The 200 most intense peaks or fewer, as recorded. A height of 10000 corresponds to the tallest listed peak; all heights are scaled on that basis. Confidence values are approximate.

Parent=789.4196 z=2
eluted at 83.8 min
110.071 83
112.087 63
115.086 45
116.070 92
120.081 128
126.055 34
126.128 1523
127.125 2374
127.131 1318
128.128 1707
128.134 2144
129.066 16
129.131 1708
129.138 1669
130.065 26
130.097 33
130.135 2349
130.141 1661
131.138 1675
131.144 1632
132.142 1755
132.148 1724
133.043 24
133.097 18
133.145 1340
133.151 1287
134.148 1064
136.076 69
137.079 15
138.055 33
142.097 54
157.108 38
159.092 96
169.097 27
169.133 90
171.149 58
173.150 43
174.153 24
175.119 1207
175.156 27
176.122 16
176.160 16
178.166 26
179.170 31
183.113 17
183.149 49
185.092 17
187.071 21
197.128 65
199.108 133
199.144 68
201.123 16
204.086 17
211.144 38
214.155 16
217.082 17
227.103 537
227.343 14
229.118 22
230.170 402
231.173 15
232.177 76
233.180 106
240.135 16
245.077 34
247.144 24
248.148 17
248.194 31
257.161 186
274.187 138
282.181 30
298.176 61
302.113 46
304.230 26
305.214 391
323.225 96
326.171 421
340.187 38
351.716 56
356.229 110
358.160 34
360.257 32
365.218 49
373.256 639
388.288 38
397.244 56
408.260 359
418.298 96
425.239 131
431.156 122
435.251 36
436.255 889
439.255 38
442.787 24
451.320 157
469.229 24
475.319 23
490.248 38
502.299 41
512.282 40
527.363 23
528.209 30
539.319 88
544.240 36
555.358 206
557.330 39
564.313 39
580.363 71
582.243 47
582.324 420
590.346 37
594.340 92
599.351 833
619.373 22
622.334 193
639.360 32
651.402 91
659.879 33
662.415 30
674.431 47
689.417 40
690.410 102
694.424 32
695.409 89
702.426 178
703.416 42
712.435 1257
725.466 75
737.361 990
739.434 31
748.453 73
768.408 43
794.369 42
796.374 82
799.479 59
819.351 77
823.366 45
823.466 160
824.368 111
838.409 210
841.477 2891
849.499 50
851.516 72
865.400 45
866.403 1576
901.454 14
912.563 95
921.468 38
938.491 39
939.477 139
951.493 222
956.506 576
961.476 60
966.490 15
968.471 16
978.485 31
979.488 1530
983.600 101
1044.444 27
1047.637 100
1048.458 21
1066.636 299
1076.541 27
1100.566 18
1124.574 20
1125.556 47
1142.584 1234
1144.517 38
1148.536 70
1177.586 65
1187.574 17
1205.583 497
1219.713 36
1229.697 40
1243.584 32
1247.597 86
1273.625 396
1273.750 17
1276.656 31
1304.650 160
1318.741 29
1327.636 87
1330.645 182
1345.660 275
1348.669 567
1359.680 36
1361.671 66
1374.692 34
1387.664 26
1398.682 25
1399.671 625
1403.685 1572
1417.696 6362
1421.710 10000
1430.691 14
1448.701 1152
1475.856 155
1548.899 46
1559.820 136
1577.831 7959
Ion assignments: 175.119 y1 +R; 274.187 y2 +V; 373.256 y3 +V; 502.299 y4 +E; 599.351 y5 +P; 712.435 y6 +L; 841.477 y7 +E; 956.506 y8 +D; 1142.584 y9 +W; 436.255 b1 +(+304.21)-M; 622.334 b2 +W; 737.361 b3 +D; 866.403 b4 +E; 979.488 b5 +L; 1076.541 b6 +P; 1205.583 b7 +E; 1304.650 b8 +V; 157.108 y1-H2O; 257.161 y2-NH3; 356.229 y3-NH3; 582.324 y5-NH3; 694.424 y6-H2O; 695.409 y6-NH3; 823.466 y7-H2O; 938.491 y8-H2O; 939.477 y8-NH3; 1124.574 y9-H2O; 1125.556 y9-NH3; 961.476 b5-H2O; 1187.574 b7-H2O; 408.260 a1; 594.340 a2; 838.409 a4; 951.493 a5; 1177.586 a7; 1276.656 a8; 1577.831 precursor; 326.171 internal PEV; 340.187 internal ELP; 358.160 internal DEL; 425.239 internal PEVV; 431.156 internal WDE; 439.255 internal LPEV; 469.229 internal ELPE; 544.240 internal WDEL; 112.087 imm. R-NH3; 159.092 imm. W; 305.214 whole tag; 126.128 reporter ion; 127.125 reporter ion; 127.131 reporter ion; 128.128 reporter ion; 128.134 reporter ion; 129.131 reporter ion; 129.138 reporter ion; 130.135 reporter ion; 130.141 reporter ion; 131.138 reporter ion; 131.144 reporter ion; 132.142 reporter ion; 132.148 reporter ion; 133.145 reporter ion; 133.151 reporter ion; 134.148 reporter ion; 176.122 y1 isotope
Sequences that fit: {"(+304.21)-MWDELPEVVR": "99%"}
Modified residues: a TMTpro tag on the N-terminus; Calculated monoisotopic mass: 1576.8244 Da; Precursor error: +0.2 ppm; Protein match: D-beta-hydroxybutyrate dehydrogenase, mitochondrial (Bdh1, P29147); Location: 260-269; Stretches of unproven order: none

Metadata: Taxon: Rattus norvegicus. Sample conditions: material: hippocampus; time: young adult (8 weeks old at start); tmt mix: ethanol gavage and water gavage rats; fraction: 22. Digestion protease: trypsin. Spectra from Q Exactive HF.